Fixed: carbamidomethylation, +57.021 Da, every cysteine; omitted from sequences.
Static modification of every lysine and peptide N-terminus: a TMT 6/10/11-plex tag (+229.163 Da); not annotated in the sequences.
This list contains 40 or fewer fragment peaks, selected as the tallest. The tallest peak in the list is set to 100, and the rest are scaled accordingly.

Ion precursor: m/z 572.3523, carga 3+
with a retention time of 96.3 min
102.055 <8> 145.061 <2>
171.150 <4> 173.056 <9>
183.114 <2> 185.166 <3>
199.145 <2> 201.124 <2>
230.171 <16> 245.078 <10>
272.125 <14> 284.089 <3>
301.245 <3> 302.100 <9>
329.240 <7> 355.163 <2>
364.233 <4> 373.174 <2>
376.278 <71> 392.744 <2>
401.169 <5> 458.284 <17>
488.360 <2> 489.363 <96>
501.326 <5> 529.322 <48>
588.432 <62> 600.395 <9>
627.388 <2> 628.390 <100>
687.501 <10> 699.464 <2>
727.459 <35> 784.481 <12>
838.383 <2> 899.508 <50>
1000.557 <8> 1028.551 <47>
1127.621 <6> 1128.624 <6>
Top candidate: VEAVVGDEVVLK
Reliability: very strong, 99%
Close rivals: none
Modifications: only the fixed ones | Theoretical neutral mass: 1714.0282 Da | Bonds covered: 11 of 11 | From protein: Extracellular solute-binding protein family 3 (Dhaf_4550, B8FWQ3) | Organism: Desulfitobacterium hafniense | Observed mass: 1714.035 Da | Order not shown by the fragments: none
Identified fragments: 102.055 is imm(E) | 145.061 is internal GD-CO | 171.150 is internal VV-CO | 173.056 is internal GD | 199.145 is internal VV | 230.171 is whole tag | 245.078 is internal DE | 272.125 is internal VGD | 284.089 is internal GDE-H2O | 301.245 is a1 | 302.100 is internal GDE | 329.240 is b1 | 376.278 is y1 | 401.169 is internal VGDE | 458.284 is b2 | 489.363 is y2 | 501.326 is a3 | 529.322 is b3 | 588.432 is y3 | 600.395 is a4 | 628.390 is b4 | 687.501 is y4 | 699.464 is a5 | 727.459 is b5 | 784.481 is b6 | 899.508 is b7 | 1000.557 is a8 | 1028.551 is b8 | 1127.621 is b9 | 1128.624 is b9 isotope

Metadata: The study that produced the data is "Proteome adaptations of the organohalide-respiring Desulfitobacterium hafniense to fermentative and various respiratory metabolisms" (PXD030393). The sample was sourced from Desulfitobacterium hafniense DCB-2. Conditions of this sample: strain: DCB-2; material: cells; extract: OFF-Gel peptide fraction; fraction: 01. The peptides result from digestion with trypsin. These are HCD spectra acquired on Orbitrap Fusion Lumos.